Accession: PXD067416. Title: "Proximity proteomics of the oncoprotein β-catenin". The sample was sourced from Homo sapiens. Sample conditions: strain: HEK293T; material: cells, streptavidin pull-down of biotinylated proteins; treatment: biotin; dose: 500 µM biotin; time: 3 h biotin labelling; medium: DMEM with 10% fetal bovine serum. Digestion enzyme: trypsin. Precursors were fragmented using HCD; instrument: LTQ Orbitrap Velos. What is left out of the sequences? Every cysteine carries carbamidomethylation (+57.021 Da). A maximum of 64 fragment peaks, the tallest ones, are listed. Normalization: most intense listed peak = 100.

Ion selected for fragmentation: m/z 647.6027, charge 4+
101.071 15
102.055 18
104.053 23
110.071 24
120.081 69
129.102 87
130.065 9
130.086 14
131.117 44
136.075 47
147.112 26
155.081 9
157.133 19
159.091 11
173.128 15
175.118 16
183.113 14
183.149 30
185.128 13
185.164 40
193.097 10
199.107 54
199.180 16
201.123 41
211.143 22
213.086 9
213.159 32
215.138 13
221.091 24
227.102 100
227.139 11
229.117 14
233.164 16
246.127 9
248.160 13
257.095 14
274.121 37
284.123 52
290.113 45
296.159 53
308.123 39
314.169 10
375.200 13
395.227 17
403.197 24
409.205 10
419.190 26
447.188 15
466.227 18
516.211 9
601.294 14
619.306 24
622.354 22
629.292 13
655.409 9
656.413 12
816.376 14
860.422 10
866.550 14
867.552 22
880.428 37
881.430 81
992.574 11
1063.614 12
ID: LCFLDKVEPHATIAEIKNLFTK
Est. probability: 90%
Elemental formula: C119H191N29O33S | Monoisotopic mass: 2586.3880 Da | Precursor error: -2.4 ppm | Matched intensity: 22% | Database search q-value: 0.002 | Order taken from the database: L1-C2, F3-I13, E15-K17, N18-L19
Assignments: 129.102 [y1-H2O] | 120.081 [immonium F] | 274.121 [b2] | 147.112 [y1] | 110.071 [immonium H] | 622.354 [y5] | 102.055 [immonium E] | 395.227 [y3] | 130.086 [y1-NH3] | 248.160 [y2] | 1063.614 [y9] | 992.574 [y8] | 246.127 [a2]